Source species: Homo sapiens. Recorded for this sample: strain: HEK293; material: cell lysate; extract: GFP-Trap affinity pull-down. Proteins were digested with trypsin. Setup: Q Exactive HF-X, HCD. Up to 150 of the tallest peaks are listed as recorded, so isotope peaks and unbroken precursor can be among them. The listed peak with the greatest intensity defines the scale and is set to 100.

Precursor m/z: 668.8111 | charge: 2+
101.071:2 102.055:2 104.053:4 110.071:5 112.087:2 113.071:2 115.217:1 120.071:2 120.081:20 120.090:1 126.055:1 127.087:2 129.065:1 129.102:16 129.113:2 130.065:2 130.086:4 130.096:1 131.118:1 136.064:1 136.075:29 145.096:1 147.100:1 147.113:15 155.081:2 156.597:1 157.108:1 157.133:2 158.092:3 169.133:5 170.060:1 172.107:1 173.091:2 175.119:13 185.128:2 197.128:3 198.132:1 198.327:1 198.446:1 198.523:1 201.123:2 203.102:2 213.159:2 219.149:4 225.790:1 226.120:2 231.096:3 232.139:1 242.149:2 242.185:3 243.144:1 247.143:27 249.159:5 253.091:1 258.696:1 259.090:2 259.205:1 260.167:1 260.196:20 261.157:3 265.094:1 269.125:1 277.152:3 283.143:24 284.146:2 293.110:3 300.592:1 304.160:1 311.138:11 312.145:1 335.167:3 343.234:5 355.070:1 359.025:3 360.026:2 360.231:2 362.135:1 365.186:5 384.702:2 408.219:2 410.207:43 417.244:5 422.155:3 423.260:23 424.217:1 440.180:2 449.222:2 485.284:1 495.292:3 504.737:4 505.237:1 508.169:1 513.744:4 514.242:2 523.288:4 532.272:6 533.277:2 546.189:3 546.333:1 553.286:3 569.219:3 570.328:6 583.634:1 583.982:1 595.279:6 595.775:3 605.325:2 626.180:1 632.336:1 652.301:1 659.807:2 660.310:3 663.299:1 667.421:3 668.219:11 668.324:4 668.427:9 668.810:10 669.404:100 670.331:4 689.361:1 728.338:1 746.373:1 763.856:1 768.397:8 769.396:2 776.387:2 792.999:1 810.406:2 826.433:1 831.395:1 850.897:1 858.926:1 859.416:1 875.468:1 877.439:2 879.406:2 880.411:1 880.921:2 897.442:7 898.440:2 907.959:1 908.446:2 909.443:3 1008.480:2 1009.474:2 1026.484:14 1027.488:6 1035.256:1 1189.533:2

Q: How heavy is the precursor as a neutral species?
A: The expression (m/z − 1.00728) × 2 evaluates to 1335.608 Da.

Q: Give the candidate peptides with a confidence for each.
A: FYEEVHDLER
Assignment confidence: firm
Runners-up: none

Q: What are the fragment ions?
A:
imm E: 102.055
imm H: 110.071
imm R-NH3: 112.087
imm F: 120.081
imm R: 129.113
imm Y: 136.075
y1-H2O: 157.108
y1-NH3: 158.092
y1: 175.119
a2: 283.143
a2 M+1: 284.146
y2: 304.160
b2: 311.138
b2 M+1: 312.145
y5(2+): 335.167
y6(2+): 384.702
y3: 417.244
internal YEE: 422.155
b3: 440.180
y7(2+): 449.222
y8-H2O(2+): 504.737
y8-H2O(2+) M+1: 505.237
y8(2+): 513.744
y8(2+) M+1: 514.242
y4: 532.272
y4 M+1: 533.277
b4: 569.219
y9(2+): 595.279
y9(2+) M+1: 595.775
y5-NH3: 652.301
parent-H2O(2+): 659.807
parent-H2O(2+) M+1: 660.310
parent(2+): 668.810
y6: 768.397
y6 M+1: 769.396
y7: 897.442
y7 M+1: 898.440
y8-H2O: 1008.480
y8: 1026.484
y8 M+1: 1027.488
y9: 1189.533

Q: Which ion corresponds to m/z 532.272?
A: The ion y4 accounts for m/z 532.272: the last 4 residues (DLER), charge 1+.

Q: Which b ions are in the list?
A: b2, b3 and b4.